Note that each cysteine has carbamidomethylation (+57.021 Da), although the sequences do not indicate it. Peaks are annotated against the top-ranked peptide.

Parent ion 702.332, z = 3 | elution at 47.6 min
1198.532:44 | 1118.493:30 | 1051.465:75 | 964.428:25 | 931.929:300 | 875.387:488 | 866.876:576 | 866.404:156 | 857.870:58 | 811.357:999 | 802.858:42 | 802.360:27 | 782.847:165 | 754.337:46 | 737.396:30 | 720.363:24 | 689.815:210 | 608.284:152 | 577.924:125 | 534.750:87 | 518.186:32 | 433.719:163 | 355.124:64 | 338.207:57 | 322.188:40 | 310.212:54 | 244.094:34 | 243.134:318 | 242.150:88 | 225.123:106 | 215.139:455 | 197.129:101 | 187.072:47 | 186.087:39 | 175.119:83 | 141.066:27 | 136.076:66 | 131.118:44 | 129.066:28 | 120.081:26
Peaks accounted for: 175.12 = y1 | 322.19 = y2 | 737.40 = y5 | 433.72 = y6++ | 534.75 = y8++ | 608.28 = y9++ | 689.82 = y10++ | 754.34 = y11++ | 782.85 = y12++ | 811.36 = y13++ | 875.39 = y14++ | 931.93 = y15++ | 243.13 = b2 | 720.36 = y5-NH3 | 964.43 = y7-NH3 | 1051.47 = y8-NH3 | 1198.53 = y9-NH3 | 802.36 = y13-H2O++ | 866.88 = y14-NH3++ | 225.12 = b2-H2O | 338.21 = b3-H2O | 215.14 = a2 | 186.09 = internal QG | 187.07 = internal GE | 242.15 = internal IQ | 244.09 = internal GGE | 120.08 = Imm-F | 136.08 = Imm-Y | 802.86 = y13-H2O++ isotope
Hits:
1. ELIQGGEYFSDEQMRFR | 99%
Mods: none | Formula: C92H137N25O30S | Calculated mass: 2103.9684 Da | Protein match: Coiled-coil domain-containing protein 97 (CCDC97, Q96F63) | Residues: 164-180 | Order taken from the database: E1-L2, S10-D11, Q13-R15

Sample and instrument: The sample was taken from Homo sapiens. Protease: trypsin. The peptide ions were fragmented by HCD.